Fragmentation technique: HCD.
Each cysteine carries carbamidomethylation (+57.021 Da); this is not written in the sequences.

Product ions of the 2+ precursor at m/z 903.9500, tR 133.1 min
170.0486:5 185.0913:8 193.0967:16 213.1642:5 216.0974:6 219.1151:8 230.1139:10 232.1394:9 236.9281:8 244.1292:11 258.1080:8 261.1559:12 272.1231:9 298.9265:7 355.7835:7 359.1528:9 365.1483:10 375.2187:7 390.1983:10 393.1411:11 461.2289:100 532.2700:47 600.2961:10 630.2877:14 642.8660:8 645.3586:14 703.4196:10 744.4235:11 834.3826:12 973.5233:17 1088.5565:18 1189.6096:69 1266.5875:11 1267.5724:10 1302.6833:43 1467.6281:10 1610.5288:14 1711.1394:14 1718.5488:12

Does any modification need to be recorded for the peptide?
No modifications to list.

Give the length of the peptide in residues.
It contains 17 residues.

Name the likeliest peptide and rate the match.
SSTTQLTDTQVLAAENK
Reliability: 90%

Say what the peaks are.
261.1559: y2
390.1983: y3
461.2289: y4
532.2700: y5
645.3586: y6
744.4235: y7
973.5233: y9
1088.5565: y10
1189.6096: y11
1302.6833: y12
834.3826: b8
244.1292: y2-NH3
258.1080: b3-H2O
359.1528: b4-H2O
600.2961: b6-H2O
230.1139: internal TQ
272.1231: internal AAE